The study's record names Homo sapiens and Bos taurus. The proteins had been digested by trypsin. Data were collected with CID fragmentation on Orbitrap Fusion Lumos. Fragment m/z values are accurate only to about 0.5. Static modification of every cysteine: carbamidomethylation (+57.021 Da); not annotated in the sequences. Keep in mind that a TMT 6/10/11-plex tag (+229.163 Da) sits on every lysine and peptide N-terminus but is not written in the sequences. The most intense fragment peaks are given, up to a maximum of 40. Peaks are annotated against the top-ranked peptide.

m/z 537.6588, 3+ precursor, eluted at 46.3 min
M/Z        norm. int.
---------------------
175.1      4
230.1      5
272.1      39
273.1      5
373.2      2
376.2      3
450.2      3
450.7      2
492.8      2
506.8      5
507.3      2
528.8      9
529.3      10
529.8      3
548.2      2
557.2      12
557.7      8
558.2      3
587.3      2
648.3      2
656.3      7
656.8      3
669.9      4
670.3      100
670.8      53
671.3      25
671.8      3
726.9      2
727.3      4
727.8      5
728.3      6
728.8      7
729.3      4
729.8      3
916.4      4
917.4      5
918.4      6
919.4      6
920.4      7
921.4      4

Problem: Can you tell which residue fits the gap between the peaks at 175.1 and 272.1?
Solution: The difference is 97.0, which corresponds to proline (P), residue mass 97.1.

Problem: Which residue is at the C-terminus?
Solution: It is arginine (R).

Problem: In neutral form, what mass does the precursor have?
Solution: 1609.955 Da, which is the difference m/z − 1.00728 multiplied by 3.

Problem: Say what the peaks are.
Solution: 175.1 [y1], 272.1 [y2], 450.2 [b5++], 506.8 [b6++], 557.2 [b7++], 670.3 [b9++]

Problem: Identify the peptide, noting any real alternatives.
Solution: AKSPGLTPEPR
P(correct): 0.98

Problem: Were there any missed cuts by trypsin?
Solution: 1 (after K2).

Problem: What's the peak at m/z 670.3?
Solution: The ion b9++ gives the peak at m/z 670.3; it corresponds to the first 9 residues (AKSPGLTPE), charge 2+.